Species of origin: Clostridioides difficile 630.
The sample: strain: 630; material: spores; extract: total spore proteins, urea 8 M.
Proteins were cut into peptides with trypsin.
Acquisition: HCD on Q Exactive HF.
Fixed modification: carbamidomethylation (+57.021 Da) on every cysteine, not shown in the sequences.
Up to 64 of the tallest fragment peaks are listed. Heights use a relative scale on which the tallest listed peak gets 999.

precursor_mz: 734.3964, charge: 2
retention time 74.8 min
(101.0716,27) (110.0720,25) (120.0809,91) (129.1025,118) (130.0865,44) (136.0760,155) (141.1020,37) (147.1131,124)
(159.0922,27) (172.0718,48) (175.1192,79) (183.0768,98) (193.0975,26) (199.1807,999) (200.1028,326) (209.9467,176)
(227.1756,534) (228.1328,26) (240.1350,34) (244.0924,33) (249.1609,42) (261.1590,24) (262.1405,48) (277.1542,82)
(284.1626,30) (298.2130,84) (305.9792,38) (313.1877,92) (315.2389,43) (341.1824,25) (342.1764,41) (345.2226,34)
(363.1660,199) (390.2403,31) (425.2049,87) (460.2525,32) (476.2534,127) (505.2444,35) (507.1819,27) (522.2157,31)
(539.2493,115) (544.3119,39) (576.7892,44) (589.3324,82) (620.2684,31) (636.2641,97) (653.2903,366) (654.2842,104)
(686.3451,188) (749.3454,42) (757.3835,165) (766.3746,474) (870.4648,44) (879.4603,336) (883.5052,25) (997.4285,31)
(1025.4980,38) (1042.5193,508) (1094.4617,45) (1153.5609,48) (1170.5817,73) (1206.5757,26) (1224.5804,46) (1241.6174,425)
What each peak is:
- y1 +K, 147.1131
- y2 +D, 262.1405
- y3 +Y, 425.2049
- y4 +N, 539.2493
- y5 +N, 653.2903
- y6 +L, 766.3746
- y7 +I, 879.4603
- y8 +Y, 1042.5193
- y9 +Q, 1170.5817
- y10 +A, 1241.6174
- b2 +LI, 227.1756
- b3 +A, 298.2130
- b5 +QY, 589.3324
- y1-H2O, 129.1025
- y1-NH3, 130.0865
- y4-NH3, 522.2157
- y5-NH3, 636.2641
- y6-NH3, 749.3454
- y8-NH3, 1025.4980
- y9-NH3, 1153.5609
- y9-H2O++, 576.7892
- a2, 199.1807
- AQ internal, 200.1028
- LN internal, 228.1328
- YI-CO internal, 249.1609
- YI internal, 277.1542
- IAQ internal, 313.1877
- LNN internal, 342.1764
- AQY internal, 363.1660
- YIL internal, 390.2403
- IAQY internal, 476.2534
- LNNY internal, 505.2444
- NNYD internal, 507.1819
- immonium Q, 101.0716
- immonium Y, 136.0760
Best match: LIAQYILNNYDK
Reliability: firm
PTMs: none; Molecular formula: C68H106N16O20; Precursor mass error: +0.9 ppm; Intensity explained: 78%; Bond coverage: 10 of 11; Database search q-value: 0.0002; Source protein: Transcriptional regulator, RpiR family (CD630_20480, Q188B6)